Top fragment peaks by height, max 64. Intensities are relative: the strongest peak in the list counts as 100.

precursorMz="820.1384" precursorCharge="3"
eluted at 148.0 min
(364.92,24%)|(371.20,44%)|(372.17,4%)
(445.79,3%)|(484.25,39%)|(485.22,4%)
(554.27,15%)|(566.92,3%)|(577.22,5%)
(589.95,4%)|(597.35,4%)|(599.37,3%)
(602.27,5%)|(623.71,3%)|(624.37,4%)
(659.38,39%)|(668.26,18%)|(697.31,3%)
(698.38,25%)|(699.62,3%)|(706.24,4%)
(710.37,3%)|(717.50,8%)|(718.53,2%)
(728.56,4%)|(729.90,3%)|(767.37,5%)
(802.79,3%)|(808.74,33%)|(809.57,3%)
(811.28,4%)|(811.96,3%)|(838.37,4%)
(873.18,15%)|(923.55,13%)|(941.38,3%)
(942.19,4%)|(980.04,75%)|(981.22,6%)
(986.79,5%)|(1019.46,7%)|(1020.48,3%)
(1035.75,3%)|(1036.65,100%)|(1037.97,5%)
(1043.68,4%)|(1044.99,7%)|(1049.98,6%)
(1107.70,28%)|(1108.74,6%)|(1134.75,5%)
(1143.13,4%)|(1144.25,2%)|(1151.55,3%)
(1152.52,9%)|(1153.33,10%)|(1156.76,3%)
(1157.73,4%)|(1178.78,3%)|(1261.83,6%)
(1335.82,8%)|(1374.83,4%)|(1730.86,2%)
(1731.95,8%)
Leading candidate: [+229.1629]-MTDEIAELAVLSLDK[+229.1629]PVR
Assignment confidence: high
Modified residues: a TMT 6/10/11-plex tag on the N-terminus and a TMT 6/10/11-plex tag on K15; Chemical formula: C103[13C]8H190N24[15N]2O33S; Precursor mass error: +0.6 ppm; From protein: DEAD-box ATP-dependent RNA helicase 28 (PAPYR_582, A0ABQ8UTZ3); Taxon: Paratrimastix pyriformis; Neutral mass: 2457.393 Da; Cleavage: one end was not made by the enzyme
Fragment annotation:
(364.92,24%) [y4^2+]|(371.20,44%) [y3]|(372.17,4%) [y3 13C]
(445.79,3%) [?]|(484.25,39%) [?]|(485.22,4%) [?]
(554.27,15%) [?]|(566.92,3%) [?]|(577.22,5%) [b3]
(589.95,4%) [?]|(597.35,4%) [?]|(599.37,3%) [?]
(602.27,5%) [b9^2+]|(623.71,3%) [?]|(624.37,4%) [?]
(659.38,39%) [?]|(668.26,18%) [?]|(697.31,3%) [?]
(698.38,25%) [?]|(699.62,3%) [?]|(706.24,4%) [b4]
(710.37,3%) [?]|(717.50,8%) [?]|(718.53,2%) [?]
(728.56,4%) [y4]|(729.90,3%) [?]|(767.37,5%) [?]
(802.79,3%) [?]|(808.74,33%) [b13^2+]|(809.57,3%) [?]
(811.28,4%) [?]|(811.96,3%) [?]|(838.37,4%) [?]
(873.18,15%) [?]|(923.55,13%) [?]|(941.38,3%) [?]
(942.19,4%) [?]|(980.04,75%) [?]|(981.22,6%) [?]
(986.79,5%) [?]|(1019.46,7%) [b7]|(1020.48,3%) [b7 13C]
(1035.75,3%) [?]|(1036.65,100%) [?]|(1037.97,5%) [?]
(1043.68,4%) [y7]|(1044.99,7%) [?]|(1049.98,6%) [?]
(1107.70,28%) [?]|(1108.74,6%) [?]|(1134.75,5%) [?]
(1143.13,4%) [?]|(1144.25,2%) [?]|(1151.55,3%) [?]
(1152.52,9%) [?]|(1153.33,10%) [?]|(1156.76,3%) [y8]
(1157.73,4%) [?]|(1178.78,3%) [?]|(1261.83,6%) [?]
(1335.82,8%) [?]|(1374.83,4%) [?]|(1730.86,2%) [b14]
(1731.95,8%) [?]

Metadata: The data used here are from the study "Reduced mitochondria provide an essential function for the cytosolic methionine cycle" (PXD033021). Origin (species): Paratrimastix pyriformis. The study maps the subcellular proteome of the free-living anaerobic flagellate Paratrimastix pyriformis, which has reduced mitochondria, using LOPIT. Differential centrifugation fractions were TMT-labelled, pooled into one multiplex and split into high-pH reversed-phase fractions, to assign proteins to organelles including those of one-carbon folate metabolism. The sample: material: cells; tmt channels: differential centrifugation subcellular fractions (LOPIT). Digested with trypsin. Fragmentation was carried out by CID, with Orbitrap Fusion as the instrument. Expect fragment mass errors of up to 0.5 m/z.